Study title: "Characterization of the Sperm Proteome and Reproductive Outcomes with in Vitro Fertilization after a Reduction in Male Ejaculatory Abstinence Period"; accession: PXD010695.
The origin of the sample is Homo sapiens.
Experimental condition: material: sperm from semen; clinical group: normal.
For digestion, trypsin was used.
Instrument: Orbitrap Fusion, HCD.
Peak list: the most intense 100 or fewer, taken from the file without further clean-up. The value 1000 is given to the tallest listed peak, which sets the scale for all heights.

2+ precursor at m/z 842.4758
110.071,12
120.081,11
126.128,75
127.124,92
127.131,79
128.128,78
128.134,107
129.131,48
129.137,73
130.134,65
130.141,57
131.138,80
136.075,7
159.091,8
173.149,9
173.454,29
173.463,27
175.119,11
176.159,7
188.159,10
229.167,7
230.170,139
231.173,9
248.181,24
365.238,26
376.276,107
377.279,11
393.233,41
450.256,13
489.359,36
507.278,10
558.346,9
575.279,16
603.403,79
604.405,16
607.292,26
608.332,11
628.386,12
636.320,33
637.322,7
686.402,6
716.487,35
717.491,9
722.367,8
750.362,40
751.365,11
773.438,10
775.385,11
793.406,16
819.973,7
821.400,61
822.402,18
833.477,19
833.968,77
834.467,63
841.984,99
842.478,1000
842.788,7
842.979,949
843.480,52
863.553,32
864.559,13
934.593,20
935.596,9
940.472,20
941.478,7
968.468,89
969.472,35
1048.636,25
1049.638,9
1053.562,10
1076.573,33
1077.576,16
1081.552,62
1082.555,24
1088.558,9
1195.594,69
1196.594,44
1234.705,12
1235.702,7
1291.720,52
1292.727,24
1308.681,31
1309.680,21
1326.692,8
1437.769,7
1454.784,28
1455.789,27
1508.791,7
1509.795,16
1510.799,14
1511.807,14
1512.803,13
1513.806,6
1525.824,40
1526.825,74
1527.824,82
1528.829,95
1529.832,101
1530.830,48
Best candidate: (tmt)-YGGENAFINIK(tmt) (near certain, 99%)
Modifications: a TMT 6/10/11-plex tag on the N-terminus and a TMT 6/10/11-plex tag on K11 | Calculated mass: 1682.9398 Da | Mass error: -1.6 ppm | Matched intensity: 81% | From protein: Parkin coregulated gene protein (PACRG, Q96M98) | Position in protein: 274-284 | Organism: Homo sapiens | Order not fixed by the main ion series: none
Peak labels: 376.276 y1 +K(tmt) | 489.359 y2 +I | 603.403 y3 +N | 716.487 y4 +I | 863.553 y5 +F | 934.593 y6 +A | 1048.636 y7 +N | 1234.705 y9 +GE | 1291.720 y10 +G | 393.233 b1 +(tmt)-Y | 450.256 b2 +G | 507.278 b3 +G | 636.320 b4 +E | 750.362 b5 +N | 821.400 b6 +A | 968.468 b7 +F | 1081.552 b8 +I | 1195.594 b9 +N | 1308.681 b10 +I | 365.238 a1 | 722.367 a5 | 793.406 a6 | 940.472 a7 | 1053.562 a8 | 833.477 precursor-H2O++ | 833.968 precursor-NH3++ | 842.478 precursor++ | 120.081 imm(F) | 136.075 imm(Y) | 230.170 cleaved tag | 126.128 tag reporter | 127.124 tag reporter | 127.131 tag reporter | 128.128 tag reporter | 128.134 tag reporter | 129.131 tag reporter | 129.137 tag reporter | 130.134 tag reporter | 130.141 tag reporter | 131.138 tag reporter | 231.173 cleaved tag M+1 | 377.279 y1 M+1 | 604.405 y3 M+1 | 637.322 b4 M+1 | 717.491 y4 M+1 | 751.365 b5 M+1 | 822.402 b6 M+1 | 834.467 precursor-NH3++ M+1 | 842.979 precursor++ M+1 | 843.480 precursor++ M+2 | 864.559 y5 M+1 | 935.596 y6 M+1 | 941.478 a7 M+1 | 969.472 b7 M+1 | 1049.638 y7 M+1 | 1082.555 b8 M+1 | 1196.594 b9 M+1 | 1235.702 y9 M+1 | 1292.727 y10 M+1 | 1309.680 b10 M+1